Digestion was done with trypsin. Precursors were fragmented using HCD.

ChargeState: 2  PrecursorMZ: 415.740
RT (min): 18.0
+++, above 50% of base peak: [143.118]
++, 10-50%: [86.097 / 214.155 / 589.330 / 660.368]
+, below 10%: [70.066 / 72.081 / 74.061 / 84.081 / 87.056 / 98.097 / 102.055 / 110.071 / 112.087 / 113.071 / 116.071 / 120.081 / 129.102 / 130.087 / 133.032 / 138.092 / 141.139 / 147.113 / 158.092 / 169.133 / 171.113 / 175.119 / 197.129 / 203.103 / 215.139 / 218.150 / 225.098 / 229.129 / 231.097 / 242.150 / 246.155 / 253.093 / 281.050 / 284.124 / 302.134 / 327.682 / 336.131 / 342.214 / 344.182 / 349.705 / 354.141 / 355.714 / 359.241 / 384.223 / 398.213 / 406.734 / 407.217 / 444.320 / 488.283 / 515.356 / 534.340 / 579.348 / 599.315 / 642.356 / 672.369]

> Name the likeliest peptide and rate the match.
{"(cam)-LATELAR": 0.85, "other": 0.15}

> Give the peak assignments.
74.061 Imm-T
86.097 Imm-L/I
102.055 Imm-E
112.087 Imm-R-NH3
143.118 a1
158.092 y1-NH3
171.113 b1
175.119 y1
203.103 internal TE-CO
214.155 a2
229.129 y2-NH3
231.097 internal TE
242.150 b2
246.155 y2
284.124 internal ATE-H2O
302.134 internal ATE
342.214 y3-NH3
344.182 internal TEL
359.241 y3
406.734 precursor-H2O++
488.283 y4
589.330 y5
642.356 y6-H2O
660.368 y6

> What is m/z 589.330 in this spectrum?
It is y5 at m/z 589.330: the last 5 residues (TELAR), charge 1+.